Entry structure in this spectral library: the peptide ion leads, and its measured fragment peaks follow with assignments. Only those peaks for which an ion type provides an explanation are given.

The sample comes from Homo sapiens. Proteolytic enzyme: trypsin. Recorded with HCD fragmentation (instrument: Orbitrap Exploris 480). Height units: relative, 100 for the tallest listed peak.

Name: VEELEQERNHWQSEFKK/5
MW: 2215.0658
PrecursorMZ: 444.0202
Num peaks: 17
120.0808 26 imm. F
129.1024 100 y1-H2O
130.0863 21 y1-NH3
147.1128 28 y1
159.0919 35 imm. W
201.1234 34 a2
211.6432 5 y3++
229.1192 16 b2
275.2071 8 y2
422.2766 8 y3
476.7422 6 y7++
539.6016 8 y12+++
582.6169 17 y13+++
620.3129 12 y14+++
638.3552 14 y5
710.3278 6 b6-H2O
873.4186 6 y13++
Chance of being right: 0.99

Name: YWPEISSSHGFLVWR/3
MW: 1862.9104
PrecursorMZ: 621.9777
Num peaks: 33
120.0808 67 imm. F
136.0758 100 imm. Y
159.0916 40 imm. W
173.1286 8 int IS-CO
175.1192 36 y1
199.1077 47 int PE-CO
201.1231 11 int IS
227.1027 99 int PE
322.1545 77 a2
340.1889 15 int PEI
344.1720 8 y2-NH3
350.1495 29 b2
361.1974 16 y2
427.2184 7 int PEIS
457.7557 12 y7++
460.2704 10 y3
505.5986 12 y13+++
544.7856 13 y9++
573.3547 12 y4
588.3005 34 y10++
644.8436 25 y11++
700.3580 10 y12-H2O++
709.3618 22 y12++
757.8924 51 y13++
777.4404 58 y6
914.4969 31 y7
1001.5292 24 y8
1088.5651 28 y9
1158.5879 6 y10-NH3
1175.5940 54 y10
1288.6840 21 y11
1417.7173 6 y12
1418.7318 7 y12 isotope
Chance of being right: 0.99